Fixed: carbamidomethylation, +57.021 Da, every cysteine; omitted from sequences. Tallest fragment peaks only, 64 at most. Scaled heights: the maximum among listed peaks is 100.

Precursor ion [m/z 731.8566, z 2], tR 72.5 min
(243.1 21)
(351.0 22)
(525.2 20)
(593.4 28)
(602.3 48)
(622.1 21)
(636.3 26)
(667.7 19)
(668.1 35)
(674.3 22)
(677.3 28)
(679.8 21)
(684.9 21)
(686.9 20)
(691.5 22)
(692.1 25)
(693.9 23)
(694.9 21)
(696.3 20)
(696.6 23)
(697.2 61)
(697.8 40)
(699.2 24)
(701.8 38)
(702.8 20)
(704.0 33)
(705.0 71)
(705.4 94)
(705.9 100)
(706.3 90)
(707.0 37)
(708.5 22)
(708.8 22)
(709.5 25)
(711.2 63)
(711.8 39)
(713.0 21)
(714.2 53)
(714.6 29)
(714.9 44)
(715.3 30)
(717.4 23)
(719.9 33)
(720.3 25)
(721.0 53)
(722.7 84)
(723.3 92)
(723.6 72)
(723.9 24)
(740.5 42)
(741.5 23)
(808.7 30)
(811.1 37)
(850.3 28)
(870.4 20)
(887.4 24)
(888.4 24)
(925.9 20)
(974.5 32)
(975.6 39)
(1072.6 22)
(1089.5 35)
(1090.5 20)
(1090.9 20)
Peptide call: [+42.0106]-SMLDSFFNKGFK
ID confidence: 0.99
Modifications: acetylation on the N-terminus | Theoretical neutral mass: 1461.6962 Da | Measured neutral mass: 1461.699 Da | Order not shown by the fragments: S1-L3, N8-K12
What each peak is:
| m/z | ion |
|---|---|
| 243.1 | b2-H2O |
| 593.4 | y5 |
| 722.7 | precursor-H2O^2 |
| 740.5 | y6 |
| 741.5 | y6 isotope |
| 870.4 | b7 |
| 887.4 | y7 |
| 974.5 | y8 |
| 1089.5 | y9 |
| 1090.5 | y9 isotope |

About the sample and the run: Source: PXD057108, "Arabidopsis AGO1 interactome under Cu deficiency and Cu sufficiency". In terms of species, the sample is from Arabidopsis thaliana. Conditions of this sample: strain: Col-0; material: seedlings; time: 12 days growth; extract: Strep-Tactin affinity purification of TST-AGO1 complexes. Proteolysis: trypsin. Spectra were recorded on Orbitrap Fusion using CID fragmentation. Expect fragment mass errors of up to 0.5 m/z.